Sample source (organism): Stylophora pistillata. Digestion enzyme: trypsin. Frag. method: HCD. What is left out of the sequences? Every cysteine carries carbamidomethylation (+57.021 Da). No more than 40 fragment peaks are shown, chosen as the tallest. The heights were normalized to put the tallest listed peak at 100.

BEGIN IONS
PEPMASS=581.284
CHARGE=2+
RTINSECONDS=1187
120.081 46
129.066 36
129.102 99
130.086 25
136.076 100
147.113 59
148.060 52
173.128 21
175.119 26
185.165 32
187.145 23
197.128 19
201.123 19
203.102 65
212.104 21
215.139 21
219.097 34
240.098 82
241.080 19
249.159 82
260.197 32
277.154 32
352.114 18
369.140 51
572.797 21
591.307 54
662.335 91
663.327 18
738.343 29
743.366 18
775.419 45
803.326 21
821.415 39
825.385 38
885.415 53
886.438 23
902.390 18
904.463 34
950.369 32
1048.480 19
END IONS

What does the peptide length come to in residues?
Length: 10 residues.

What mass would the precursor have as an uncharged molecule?
Result 1160.553 Da; calc: (m/z − 1.00728) × 2.

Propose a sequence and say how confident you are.
EQELGTEDLK [almost certain, 99%]

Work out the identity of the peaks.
{"129.102": "y1-18", "662.335": "y6", "240.098": "b2-18", "147.113": "y1", "369.140": "b3-18", "775.419": "y7", "904.463": "y8", "260.197": "y2", "130.086": "y1-17", "241.080": "b2-17"}

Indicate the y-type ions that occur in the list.
y1, y2, y6, y7 and y8.

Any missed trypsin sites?
Count: 0.